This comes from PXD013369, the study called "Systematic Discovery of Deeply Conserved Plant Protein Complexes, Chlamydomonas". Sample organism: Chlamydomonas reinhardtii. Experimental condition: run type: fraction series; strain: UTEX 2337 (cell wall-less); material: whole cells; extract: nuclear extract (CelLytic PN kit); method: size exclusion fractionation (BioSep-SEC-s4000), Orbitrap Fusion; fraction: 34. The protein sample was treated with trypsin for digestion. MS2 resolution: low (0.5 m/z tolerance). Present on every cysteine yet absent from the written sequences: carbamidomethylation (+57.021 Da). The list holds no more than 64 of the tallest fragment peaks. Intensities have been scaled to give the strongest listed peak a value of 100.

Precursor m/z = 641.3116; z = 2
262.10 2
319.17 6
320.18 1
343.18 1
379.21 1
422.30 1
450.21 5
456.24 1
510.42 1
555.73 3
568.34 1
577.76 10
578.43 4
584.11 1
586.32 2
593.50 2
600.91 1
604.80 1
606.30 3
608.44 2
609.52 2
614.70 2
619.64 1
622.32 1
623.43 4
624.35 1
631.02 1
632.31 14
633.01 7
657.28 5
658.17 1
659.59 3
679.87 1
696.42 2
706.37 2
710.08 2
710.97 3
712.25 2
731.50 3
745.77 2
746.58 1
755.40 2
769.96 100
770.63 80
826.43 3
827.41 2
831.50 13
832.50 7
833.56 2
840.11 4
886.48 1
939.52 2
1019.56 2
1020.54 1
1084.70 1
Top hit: QDVIAM[Oxidation]SAAFGR
Chance of being right: 0.90
Modified residues: oxidation on M6; Formula: C54H88N16O18S; Theoretical neutral mass: 1280.6183 Da; Precursor error: -7.5 ppm; Bonds covered: 3 of 11; Measured neutral mass: 1280.609 Da
Peak labels: 450.21 is y4, 577.76 is y11^2, 632.31 is parent-18^2, 657.28 is b6-17, 658.17 is b6-17+i, 826.43 is y8, 827.41 is y8+i